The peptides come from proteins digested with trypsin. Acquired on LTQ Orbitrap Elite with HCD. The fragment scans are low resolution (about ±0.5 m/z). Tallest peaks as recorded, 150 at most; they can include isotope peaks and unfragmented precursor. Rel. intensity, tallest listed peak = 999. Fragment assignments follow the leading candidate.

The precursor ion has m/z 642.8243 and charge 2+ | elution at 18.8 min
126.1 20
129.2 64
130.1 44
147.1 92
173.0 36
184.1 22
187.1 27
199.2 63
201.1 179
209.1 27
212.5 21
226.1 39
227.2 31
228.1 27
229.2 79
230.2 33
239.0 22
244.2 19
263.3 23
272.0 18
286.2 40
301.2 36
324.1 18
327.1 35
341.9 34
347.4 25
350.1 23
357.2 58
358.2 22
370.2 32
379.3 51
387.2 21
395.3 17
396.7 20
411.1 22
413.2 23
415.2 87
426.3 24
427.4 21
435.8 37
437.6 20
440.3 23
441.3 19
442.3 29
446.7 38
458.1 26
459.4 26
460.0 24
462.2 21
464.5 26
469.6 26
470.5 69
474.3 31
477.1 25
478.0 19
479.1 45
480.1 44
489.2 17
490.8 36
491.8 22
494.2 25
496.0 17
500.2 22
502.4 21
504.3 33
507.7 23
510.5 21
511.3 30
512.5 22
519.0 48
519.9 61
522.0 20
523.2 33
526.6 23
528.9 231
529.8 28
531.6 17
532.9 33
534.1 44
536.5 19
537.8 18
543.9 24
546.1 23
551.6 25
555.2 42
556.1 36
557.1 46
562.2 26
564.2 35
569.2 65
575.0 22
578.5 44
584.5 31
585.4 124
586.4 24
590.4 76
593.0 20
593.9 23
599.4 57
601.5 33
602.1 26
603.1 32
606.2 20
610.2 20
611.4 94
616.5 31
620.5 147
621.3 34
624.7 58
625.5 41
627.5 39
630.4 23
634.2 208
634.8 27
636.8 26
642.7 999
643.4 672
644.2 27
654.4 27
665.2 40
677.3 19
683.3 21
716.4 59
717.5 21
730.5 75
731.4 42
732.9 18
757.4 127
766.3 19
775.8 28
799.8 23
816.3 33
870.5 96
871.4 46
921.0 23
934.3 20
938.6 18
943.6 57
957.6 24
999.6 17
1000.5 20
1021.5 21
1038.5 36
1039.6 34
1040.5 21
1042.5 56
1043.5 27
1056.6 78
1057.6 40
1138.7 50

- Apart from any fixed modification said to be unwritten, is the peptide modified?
  Negative.

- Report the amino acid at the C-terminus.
  The residue is lysine (K).

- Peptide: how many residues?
  12 amino acid residues.

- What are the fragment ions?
  147.1 → y1
347.4 → y3
462.2 → y4
620.5 → y6
757.4 → y7
870.5 → y8
999.6 → y9
1056.6 → y10
528.9 → y10^2
585.4 → y11^2
229.2 → b2
286.2 → b3
415.2 → b4
766.3 → b7
938.6 → b9
129.2 → y1-18
1021.5 → b10-18
201.1 → a2
387.2 → a4
634.2 → p-18^2
621.3 → y6+i
871.4 → y8+i
1057.6 → y10+i

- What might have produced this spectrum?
  - DIGEIHTGDTVK (secure, 99%)

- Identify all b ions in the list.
  b2, b3, b4, b7 and b9.

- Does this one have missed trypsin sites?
  There are none.